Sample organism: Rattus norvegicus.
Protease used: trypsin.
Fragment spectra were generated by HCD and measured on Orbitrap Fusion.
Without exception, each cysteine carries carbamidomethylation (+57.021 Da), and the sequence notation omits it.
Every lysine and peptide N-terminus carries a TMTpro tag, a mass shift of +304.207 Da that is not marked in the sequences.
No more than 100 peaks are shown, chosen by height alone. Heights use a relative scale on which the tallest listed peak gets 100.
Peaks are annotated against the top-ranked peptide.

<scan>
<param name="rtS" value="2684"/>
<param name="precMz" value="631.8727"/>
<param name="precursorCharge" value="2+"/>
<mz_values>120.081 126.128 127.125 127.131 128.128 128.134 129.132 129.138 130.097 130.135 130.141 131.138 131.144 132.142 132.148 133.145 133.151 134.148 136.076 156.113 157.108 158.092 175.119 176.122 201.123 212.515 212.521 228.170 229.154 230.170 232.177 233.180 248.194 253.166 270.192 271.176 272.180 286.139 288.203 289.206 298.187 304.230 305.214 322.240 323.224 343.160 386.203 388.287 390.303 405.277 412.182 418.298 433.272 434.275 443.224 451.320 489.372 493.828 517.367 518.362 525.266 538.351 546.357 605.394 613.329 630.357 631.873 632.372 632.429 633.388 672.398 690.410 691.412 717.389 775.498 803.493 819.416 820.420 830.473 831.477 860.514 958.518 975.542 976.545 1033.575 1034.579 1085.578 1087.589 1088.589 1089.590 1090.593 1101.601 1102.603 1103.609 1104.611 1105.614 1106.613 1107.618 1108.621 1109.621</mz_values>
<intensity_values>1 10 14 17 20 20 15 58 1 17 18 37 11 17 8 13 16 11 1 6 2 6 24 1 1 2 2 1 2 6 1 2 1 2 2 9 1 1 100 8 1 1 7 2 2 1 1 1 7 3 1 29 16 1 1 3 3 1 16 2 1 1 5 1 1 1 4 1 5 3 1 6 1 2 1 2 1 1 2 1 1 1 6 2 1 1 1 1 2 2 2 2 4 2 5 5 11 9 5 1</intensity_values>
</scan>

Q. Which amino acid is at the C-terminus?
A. Arginine, symbol R.

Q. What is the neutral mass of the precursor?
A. First m/z − 1.00728, then × 2: 1261.731 Da.

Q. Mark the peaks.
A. 175.119 -> y1 | 288.203 -> y2 | 717.389 -> y7 | 830.473 -> y8 | 433.272 -> b1 | 546.357 -> b2 | 690.410 -> b4 | 803.493 -> b5 | 860.514 -> b6 | 975.542 -> b7 | 157.108 -> y1-H2O | 158.092 -> y1-NH3 | 270.192 -> y2-H2O | 271.176 -> y2-NH3 | 386.203 -> y3-NH3 | 443.224 -> y4-NH3 | 613.329 -> y6-NH3 | 672.398 -> b4-H2O | 958.518 -> b7-NH3 | 405.277 -> a1 | 518.362 -> a2 | 605.394 -> a3 | 775.498 -> a5 | 631.873 -> prec^2 | 201.123 -> internal-LS | 286.139 -> internal-LGD | 343.160 -> internal-GLGD | 305.214 -> intact tag | 126.128 -> reporter | 127.125 -> reporter | 127.131 -> reporter | 128.128 -> reporter | 128.134 -> reporter | 129.132 -> reporter | 129.138 -> reporter | 130.135 -> reporter | 130.141 -> reporter | 131.138 -> reporter | 131.144 -> reporter | 132.142 -> reporter | 132.148 -> reporter | 133.145 -> reporter | 133.151 -> reporter | 134.148 -> reporter | 176.122 -> y1+i | 272.180 -> y2-NH3+i | 289.206 -> y2+i | 434.275 -> b1+i | 632.372 -> prec^2+i | 691.412 -> b4+i | 831.477 -> y8+i | 976.545 -> b7+i

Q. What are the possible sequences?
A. QLSGLGDLR (confidence 0.99)

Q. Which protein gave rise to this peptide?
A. Protein FAM81A (Fam81a, D4A7T8), residues 122 to 130.

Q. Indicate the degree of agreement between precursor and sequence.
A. The theoretical value, m/z 631.8730, yields a relative error of -0.5 ppm.

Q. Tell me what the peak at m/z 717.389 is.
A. m/z 717.389 is assigned as y7, that is, the last 7 residues (SGLGDLR), charge 1+.